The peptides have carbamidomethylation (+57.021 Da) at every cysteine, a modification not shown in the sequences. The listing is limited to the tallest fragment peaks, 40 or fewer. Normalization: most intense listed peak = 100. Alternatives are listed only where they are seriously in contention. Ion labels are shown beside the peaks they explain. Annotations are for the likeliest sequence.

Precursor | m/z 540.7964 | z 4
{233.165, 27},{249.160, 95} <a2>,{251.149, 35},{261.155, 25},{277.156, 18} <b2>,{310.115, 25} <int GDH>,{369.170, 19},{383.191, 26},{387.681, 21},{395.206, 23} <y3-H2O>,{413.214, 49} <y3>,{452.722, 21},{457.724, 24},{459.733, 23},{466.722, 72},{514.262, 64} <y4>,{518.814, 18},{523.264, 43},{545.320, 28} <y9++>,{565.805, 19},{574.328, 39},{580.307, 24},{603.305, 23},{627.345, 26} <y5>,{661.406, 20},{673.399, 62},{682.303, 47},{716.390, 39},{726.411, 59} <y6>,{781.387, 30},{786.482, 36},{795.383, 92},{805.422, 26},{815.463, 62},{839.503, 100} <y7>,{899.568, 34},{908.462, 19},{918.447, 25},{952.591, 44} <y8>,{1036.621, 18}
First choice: YLLGDHAGMIHLLVITHEK
Est. probability: 0.90
Modified residues: none | Formula: C99H158N26O26S | Backbone bonds with an ion: 8 of 18 | Residues whose order the peaks leave open: Y1-L2, L3-I10, H17-K19

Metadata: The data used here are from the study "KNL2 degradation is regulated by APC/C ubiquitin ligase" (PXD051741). The sample is from Arabidopsis thaliana. Sample details: extract: IgG bead affinity purification, in-gel tryptic digest. Digested with trypsin. The experiment used maXis as its mass spectrometer.